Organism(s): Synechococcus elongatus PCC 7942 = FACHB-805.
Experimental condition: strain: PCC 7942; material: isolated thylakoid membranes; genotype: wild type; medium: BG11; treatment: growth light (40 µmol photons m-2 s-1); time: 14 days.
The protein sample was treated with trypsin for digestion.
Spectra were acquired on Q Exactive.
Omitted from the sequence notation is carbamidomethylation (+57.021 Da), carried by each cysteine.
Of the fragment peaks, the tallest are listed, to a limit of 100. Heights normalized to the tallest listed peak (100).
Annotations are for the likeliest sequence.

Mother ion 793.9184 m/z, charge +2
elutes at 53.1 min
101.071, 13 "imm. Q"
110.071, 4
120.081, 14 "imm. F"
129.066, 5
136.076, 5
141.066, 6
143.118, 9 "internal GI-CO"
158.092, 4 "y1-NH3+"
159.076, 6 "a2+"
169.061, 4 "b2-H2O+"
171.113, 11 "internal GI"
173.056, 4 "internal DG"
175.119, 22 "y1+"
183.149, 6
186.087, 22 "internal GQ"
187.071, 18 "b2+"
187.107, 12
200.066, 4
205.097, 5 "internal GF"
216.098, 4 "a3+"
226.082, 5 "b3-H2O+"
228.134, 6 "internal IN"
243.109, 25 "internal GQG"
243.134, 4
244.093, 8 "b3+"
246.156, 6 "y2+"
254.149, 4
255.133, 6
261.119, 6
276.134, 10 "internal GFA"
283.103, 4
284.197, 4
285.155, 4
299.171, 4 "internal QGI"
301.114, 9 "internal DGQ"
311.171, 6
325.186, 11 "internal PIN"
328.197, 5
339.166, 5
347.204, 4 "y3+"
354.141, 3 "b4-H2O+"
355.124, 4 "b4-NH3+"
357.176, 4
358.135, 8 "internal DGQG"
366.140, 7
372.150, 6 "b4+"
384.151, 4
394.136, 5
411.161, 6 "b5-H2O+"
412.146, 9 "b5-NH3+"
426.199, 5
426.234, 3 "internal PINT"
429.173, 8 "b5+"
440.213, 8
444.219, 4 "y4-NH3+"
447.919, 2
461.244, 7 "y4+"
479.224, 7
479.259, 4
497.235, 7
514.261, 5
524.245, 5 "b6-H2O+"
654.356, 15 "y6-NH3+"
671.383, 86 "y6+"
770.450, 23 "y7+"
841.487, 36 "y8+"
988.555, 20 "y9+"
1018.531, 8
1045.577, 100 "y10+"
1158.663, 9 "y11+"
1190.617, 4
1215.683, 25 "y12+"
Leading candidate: ADGQGIGFAVPINTAR
Confidence: firm, 99%
Runners-up: nothing close
Mods: none; Elemental formula: C69H111N21O22; Calculated monoisotopic mass: 1585.8213 Da; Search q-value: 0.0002; Species: Synechococcus elongatus; Stretches of unproven order: A1-D2, P11-I12